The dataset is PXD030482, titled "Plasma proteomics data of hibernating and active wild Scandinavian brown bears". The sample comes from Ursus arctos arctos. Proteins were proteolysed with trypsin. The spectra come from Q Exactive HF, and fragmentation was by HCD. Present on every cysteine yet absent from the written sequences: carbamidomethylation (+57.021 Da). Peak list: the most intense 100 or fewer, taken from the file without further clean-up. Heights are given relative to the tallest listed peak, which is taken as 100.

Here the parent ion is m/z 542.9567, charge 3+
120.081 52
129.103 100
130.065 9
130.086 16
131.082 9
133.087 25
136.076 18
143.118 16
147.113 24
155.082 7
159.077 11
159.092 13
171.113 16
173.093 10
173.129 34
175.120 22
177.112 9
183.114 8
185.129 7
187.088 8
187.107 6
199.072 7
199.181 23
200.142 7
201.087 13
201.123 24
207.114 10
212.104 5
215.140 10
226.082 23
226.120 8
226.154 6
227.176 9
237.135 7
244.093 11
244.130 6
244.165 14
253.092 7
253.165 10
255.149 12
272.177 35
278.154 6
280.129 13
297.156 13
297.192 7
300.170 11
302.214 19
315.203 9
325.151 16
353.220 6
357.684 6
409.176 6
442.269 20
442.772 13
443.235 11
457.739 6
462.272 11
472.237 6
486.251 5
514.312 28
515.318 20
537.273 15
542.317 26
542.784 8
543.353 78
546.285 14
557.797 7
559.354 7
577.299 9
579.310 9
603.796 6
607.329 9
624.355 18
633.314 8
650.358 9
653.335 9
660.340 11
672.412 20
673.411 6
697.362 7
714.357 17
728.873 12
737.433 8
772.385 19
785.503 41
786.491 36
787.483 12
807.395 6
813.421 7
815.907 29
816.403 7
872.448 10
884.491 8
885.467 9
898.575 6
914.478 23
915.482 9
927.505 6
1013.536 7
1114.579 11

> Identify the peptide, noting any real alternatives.
  ENVAVTVTVHDFPAK [0.98]

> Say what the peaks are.
120.081,imm F
129.103,y1-H2O
130.086,y1-NH3
147.113,y1
201.123,y2-NH3
226.082,b2-H2O
244.093,b2
297.192,y3-H2O
315.203,y3
325.151,b3-H2O
357.684,y6^2
457.739,y8^2
462.272,y4
537.273,prec-NH3^3
557.797,y10^2
577.299,y5
607.329,y11^2
714.357,y6
813.421,y7
914.478,y8
915.482,y8+i
1013.536,y9
1114.579,y10

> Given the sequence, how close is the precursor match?
That is an error of +4.3 ppm, since the calculated m/z is 542.9544.

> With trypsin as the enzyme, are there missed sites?
None present.

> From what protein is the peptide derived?
Complement C3 (C3, A0A452SFT3, Ursus americanus), residues 74 to 88 (shared; other genes: 1).

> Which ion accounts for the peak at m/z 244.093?
The peak at m/z 244.093 is assigned to b2, which represents the first 2 residues (EN), charge 1+.